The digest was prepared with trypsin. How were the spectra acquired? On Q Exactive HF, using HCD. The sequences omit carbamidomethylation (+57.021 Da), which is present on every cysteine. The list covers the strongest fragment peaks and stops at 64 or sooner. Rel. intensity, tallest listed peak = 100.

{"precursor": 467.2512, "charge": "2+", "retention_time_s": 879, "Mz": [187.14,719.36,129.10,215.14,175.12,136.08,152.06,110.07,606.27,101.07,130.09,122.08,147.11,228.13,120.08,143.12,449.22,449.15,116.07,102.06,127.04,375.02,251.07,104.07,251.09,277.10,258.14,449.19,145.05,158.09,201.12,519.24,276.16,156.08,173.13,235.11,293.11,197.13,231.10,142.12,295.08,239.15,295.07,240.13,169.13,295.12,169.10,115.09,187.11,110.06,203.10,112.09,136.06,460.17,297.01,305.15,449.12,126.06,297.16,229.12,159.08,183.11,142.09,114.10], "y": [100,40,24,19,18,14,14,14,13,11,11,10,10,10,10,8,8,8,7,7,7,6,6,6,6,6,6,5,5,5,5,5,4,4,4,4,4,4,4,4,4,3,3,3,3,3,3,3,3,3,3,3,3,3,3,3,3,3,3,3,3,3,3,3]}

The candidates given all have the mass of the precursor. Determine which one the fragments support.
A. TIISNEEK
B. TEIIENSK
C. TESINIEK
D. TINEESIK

A fits best.

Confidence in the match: 0.99
Fragment matches: 187.14 -> a2, 719.36 -> y6, 129.10 -> y1-18, 215.14 -> b2, 606.27 -> y5, 130.09 -> y1-17, 147.11 -> y1, 102.06 -> immonium E, 258.14 -> y2-18, 519.24 -> y4, 276.16 -> y2, 197.13 -> b2-18, 460.17 -> int. SNEE